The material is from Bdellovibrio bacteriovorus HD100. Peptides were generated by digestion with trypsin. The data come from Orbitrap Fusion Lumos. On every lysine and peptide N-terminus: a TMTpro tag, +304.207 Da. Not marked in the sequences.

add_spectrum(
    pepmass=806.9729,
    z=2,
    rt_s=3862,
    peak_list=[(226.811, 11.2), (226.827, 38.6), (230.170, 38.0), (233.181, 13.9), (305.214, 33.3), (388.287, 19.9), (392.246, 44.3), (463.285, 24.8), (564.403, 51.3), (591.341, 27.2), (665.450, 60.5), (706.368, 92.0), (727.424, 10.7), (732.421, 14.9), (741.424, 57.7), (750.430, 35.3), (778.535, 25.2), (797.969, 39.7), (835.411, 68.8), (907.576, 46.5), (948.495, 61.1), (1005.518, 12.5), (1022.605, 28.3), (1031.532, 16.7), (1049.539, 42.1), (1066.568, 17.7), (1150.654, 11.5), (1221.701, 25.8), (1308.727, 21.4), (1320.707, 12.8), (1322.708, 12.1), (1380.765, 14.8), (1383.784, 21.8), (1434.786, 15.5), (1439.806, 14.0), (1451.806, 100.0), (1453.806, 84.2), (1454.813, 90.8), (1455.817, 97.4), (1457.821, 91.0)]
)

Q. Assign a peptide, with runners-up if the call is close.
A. SAQDELTKL, probability 99%

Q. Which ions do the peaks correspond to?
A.
305.214	intact tag
392.246	b1
463.285	b2
564.403	y2
591.341	b3
665.450	y3
706.368	b4
732.421	b8-H2O++
741.424	b8++
778.535	y4
797.969	p-H2O++
835.411	b5
907.576	y5
948.495	b6
1022.605	y6
1031.532	b7-H2O
1049.539	b7
1150.654	y7
1221.701	y8

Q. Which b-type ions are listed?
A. b1, b2, b3, b4, b5, b6, b7 and b8.